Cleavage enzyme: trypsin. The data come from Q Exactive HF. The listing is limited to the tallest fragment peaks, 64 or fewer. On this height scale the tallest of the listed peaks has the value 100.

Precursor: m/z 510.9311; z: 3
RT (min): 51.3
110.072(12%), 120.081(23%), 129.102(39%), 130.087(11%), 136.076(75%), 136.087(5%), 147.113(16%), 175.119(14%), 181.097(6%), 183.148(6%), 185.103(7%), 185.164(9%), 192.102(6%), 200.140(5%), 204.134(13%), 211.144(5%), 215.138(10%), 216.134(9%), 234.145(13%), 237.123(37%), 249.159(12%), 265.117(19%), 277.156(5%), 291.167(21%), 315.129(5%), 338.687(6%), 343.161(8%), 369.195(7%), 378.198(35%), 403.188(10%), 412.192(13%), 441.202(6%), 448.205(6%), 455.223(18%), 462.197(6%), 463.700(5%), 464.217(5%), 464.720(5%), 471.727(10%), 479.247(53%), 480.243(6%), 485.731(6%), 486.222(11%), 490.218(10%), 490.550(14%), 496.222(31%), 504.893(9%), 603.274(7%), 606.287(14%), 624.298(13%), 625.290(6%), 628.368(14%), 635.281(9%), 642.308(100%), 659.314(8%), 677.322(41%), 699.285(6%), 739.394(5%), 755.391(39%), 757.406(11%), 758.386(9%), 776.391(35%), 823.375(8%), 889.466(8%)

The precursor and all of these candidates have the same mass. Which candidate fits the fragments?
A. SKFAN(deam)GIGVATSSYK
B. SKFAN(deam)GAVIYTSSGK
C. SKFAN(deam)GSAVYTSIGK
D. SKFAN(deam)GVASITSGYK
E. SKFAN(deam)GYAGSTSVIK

SKFAN(deam)GAVIYTSSGK, option B. b and y ions matched in the spectrum: 6 for A, 12 for B, 4 for C, 6 for D and 3 for E.

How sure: 95%
Matched peaks: imm F at 120.081, y1-H2O at 129.102, y1-NH3 at 130.087, imm Y at 136.076, y1 at 147.113, y2 at 204.134, b2 at 216.134, internal YT-CO at 237.123, internal IY-CO at 249.159, internal YT at 265.117, internal IY at 277.156, y3 at 291.167, internal AN(deam)GA at 315.129, internal N(deam)GAV at 343.161, y7-H2O²⁺ at 369.195, y4 at 378.198, y5 at 479.247, b6 at 606.287, y6-H2O at 624.298, y6-NH3 at 625.290, y6 at 642.308, b7-H2O at 659.314, b7 at 677.322, y7 at 755.391, b8-H2O at 758.386, b8 at 776.391, b9 at 889.466